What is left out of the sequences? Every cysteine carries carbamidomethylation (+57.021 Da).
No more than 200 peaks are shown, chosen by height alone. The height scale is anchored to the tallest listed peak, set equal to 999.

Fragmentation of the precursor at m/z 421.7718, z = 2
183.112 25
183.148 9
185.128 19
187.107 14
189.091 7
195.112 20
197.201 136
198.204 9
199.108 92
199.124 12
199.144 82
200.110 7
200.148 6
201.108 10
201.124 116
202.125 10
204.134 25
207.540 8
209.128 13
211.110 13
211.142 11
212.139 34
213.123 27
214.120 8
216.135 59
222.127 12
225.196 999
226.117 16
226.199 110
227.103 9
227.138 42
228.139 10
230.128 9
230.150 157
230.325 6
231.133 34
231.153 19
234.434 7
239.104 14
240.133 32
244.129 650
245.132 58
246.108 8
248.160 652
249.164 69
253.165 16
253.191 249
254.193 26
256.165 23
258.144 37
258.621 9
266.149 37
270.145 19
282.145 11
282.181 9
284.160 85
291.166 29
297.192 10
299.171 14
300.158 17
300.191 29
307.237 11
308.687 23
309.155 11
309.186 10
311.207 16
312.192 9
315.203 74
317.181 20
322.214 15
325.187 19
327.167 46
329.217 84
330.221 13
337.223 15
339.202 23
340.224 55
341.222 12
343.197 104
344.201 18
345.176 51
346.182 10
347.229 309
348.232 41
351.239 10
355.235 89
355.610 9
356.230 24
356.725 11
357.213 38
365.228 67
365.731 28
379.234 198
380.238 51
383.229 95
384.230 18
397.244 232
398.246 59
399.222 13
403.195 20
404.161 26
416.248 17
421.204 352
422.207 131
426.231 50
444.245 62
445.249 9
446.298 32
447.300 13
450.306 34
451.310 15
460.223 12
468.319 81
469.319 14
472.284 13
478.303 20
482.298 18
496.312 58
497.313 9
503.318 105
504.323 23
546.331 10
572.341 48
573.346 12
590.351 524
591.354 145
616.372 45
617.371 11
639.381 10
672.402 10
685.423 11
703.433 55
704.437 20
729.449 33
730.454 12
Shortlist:
#1 (+26.02)-ILSGVVTK (strong)
Monoisotopic mass: 841.5273 Da | Precursor error: +2.1 ppm | Matched intensity: 70% | Cleavages seen: 6 of 7 | Neutral mass: 841.529 Da | Order not shown by the fragments: T7-K8
Ions assigned: 225.196 -> a2, 248.160 -> y2, 244.129 -> int. SGV, 590.351 -> y6, 347.229 -> y3, 253.191 -> b2, 397.244 -> b4, 379.234 -> b4-H2O, 230.150 -> y2-H2O, 591.354 -> y6 isotope, 201.124 -> int. LS, 226.199 -> a2 isotope, 503.318 -> y5, 343.197 -> int. SGVV, 329.217 -> y3-H2O, 199.144 -> int. VV, 468.319 -> a5, 249.164 -> y2 isotope, 398.246 -> b4 isotope, 496.312 -> b5, 245.132 -> int. SGV isotope, 340.224 -> b3, 703.433 -> y7, 380.238 -> b4-H2O isotope, 572.341 -> y6-H2O, 348.232 -> y3 isotope, 357.213 -> int. LSGV, 258.144 -> int. LSG, 231.133 -> y2-NH3, 446.298 -> y4, 240.133 -> int. LSG-H2O, 300.191 -> int. VVT, 254.193 -> b2 isotope, 183.112 -> int. LS-H2O, 504.323 -> y5 isotope, 256.165 -> int. GVV, 478.303 -> b5-H2O, 704.437 -> y7 isotope, 231.153 -> y2-H2O isotope, 344.201 -> int. SGVV isotope, 226.117 -> int. SGV-H2O, 322.214 -> b3-H2O, 469.319 -> a5 isotope, 330.221 -> y3-H2O isotope, 447.300 -> y4 isotope, 573.346 -> y6-H2O isotope, 685.423 -> y7-H2O, 202.125 -> int. LS isotope, 497.313 -> b5 isotope, 282.181 -> int. VVT-H2O, 200.148 -> int. VV isotope

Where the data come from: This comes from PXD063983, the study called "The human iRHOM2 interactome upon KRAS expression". Organism(s): Homo sapiens. Recorded for this sample: material: cells (anti-HA immunoprecipitate); genotype: HA-iRhom2 wild type; treatment: GFP control; medium: DMEM high glucose with 10% FBS; extract: anti-HA pull-down, on-bead tryptic digest. Enzymatic digestion was performed using trypsin. Tandem mass spectra were obtained on Q Exactive by means of HCD fragmentation.